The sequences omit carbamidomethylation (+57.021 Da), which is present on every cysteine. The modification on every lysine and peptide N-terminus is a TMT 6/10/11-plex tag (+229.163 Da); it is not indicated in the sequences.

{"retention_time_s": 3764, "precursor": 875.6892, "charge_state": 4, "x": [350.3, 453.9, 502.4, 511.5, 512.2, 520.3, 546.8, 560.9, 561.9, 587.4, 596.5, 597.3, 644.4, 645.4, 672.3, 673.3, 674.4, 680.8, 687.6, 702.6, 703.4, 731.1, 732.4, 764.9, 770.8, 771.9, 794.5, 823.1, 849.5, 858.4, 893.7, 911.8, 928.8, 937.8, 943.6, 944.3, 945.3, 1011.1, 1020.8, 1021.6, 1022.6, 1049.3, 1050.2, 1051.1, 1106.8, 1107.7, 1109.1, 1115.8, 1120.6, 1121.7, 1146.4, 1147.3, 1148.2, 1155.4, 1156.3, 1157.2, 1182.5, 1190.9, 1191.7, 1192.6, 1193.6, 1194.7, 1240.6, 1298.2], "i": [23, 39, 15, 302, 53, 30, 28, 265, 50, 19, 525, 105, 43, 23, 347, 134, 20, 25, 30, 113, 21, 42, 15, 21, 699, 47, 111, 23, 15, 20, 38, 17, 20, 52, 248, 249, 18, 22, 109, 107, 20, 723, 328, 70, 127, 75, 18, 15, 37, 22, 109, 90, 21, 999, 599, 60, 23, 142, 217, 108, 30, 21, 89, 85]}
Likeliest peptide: GAQGEPHDVAPN(deam)GPSAGGLAIPQSSSSSSRPPTR [0.85] / something else [0.15]
Formula: C143[13C]4H236N45[15N]O53 | Calculated mass: 3498.7290 Da | Error: -0.4 ppm | Share of listed intensity explained: 69% | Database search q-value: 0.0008 | From protein: Serine/threonine-protein kinase PAK 4 (PAK4, O96013) | Taxon: Homo sapiens | Measured neutral mass: 3498.728 Da
Assigned peaks: 687.6 y13^2+, 928.8 y19^2+, 1020.8 y21^2+, 1049.3 y22^2+, 1106.8 y23^2+, 1155.4 y24^2+, 770.8 y24^3+, 1190.9 y25^2+, 794.5 y25^3+, 1240.6 y26^2+, 943.6 y29^3+, 672.3 b5, 453.9 b7^2+, 511.5 b8^2+, 1120.6 b9, 560.9 b9^2+, 1191.7 b10, 596.5 b10^2+, 702.6 b12^2+, 731.1 b13^2+, 823.1 b15^2+, 1146.4 y24-18^2+, 673.3 b5 iso1, 1121.7 b9 iso1, 1192.6 b10 iso1

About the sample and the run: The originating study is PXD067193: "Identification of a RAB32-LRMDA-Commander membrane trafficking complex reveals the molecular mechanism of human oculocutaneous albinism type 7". Derived from Homo sapiens. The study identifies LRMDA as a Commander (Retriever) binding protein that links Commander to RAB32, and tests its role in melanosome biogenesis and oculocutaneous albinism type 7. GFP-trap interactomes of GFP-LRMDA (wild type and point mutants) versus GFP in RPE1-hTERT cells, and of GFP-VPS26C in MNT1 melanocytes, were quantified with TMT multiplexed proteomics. Experimental condition: material: GFP-trap pulldown from cultured cells; treatment: GFP-trap pull-down; method: TMT 10plex, high-pH fractionated, SPS-MS3, Proteome Discoverer result file. Peptides were produced with trypsin as the protease. Spectra were acquired by CID fragmentation. Expect fragment mass errors of up to 0.5 m/z.